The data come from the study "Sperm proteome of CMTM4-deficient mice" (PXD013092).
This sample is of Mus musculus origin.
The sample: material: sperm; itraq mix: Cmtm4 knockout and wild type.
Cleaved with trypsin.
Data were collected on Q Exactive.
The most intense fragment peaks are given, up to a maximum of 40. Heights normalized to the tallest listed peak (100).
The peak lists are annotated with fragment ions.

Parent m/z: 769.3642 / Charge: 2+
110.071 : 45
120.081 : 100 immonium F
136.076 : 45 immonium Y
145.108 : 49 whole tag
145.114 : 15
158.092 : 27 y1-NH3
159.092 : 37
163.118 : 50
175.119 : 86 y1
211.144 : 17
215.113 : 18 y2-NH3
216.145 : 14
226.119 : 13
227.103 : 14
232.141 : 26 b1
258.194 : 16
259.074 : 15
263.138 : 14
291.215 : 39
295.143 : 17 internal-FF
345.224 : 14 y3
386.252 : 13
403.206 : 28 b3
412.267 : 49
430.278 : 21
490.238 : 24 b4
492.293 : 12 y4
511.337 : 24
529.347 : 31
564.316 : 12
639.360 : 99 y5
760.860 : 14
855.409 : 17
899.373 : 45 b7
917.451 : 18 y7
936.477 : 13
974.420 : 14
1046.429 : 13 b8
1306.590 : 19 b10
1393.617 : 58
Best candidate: [+144.1021]-SGNSMYDFFLGR, probability 99%
Mods: an iTRAQ 4-plex tag on the N-terminus | Theoretical neutral mass: 1536.7153 Da | Error: -0.9 ppm | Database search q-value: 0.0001 | From protein: Delta(14)-sterol reductase TM7SF2 (Tm7sf2, Q71KT5) | Position in protein: 166-177 | Protein's organism: Mus musculus | Observed mass: 1536.714 Da | Peptide ends: one end was not made by the enzyme